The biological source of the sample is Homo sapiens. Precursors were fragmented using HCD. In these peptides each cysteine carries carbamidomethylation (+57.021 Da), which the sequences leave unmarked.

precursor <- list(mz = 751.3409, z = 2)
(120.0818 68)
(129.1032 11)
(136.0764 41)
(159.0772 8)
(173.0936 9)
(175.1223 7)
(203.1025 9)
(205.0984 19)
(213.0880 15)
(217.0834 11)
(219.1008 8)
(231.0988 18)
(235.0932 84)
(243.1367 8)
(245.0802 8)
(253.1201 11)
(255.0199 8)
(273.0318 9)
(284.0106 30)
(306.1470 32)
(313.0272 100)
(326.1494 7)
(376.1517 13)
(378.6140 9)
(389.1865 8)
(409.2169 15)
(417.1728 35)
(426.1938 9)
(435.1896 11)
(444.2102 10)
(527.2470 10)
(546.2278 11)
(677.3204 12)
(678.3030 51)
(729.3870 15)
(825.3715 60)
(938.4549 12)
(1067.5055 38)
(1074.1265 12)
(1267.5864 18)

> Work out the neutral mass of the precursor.
1500.667 Da, which is the difference m/z − 1.00728 multiplied by 2.

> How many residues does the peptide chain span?
A total of 13 residues.

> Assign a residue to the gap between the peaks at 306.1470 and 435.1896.
With a residue mass of 129.0426, glutamate (E) matches the gap of 129.0426.

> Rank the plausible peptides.
FGTEELFKDEATD
Confidence: high, 99%

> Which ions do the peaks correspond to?
y2: 235.0932
y6: 678.3030
y7: 825.3715
y8: 938.4549
b2: 205.0984
b3: 306.1470
b4: 435.1896
b6: 677.3204
b9: 1067.5055
b11: 1267.5864
y2-H2O: 217.0834
b4-H2O: 417.1728
b5-H2O: 546.2278
internal GT: 159.0772
internal AT: 173.0936
internal TE-CO: 203.1025
internal TE-H2O: 213.0880
internal TE: 231.0988
internal EL: 243.1367
internal DE: 245.0802
internal KDEA: 444.2102
imm(F): 120.0818

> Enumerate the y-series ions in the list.
y2, y6, y7 and y8.

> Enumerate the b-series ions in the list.
b2, b3, b4, b6, b9 and b11.

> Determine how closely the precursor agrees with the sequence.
+3.5 ppm, based on a calculated m/z of 751.3383.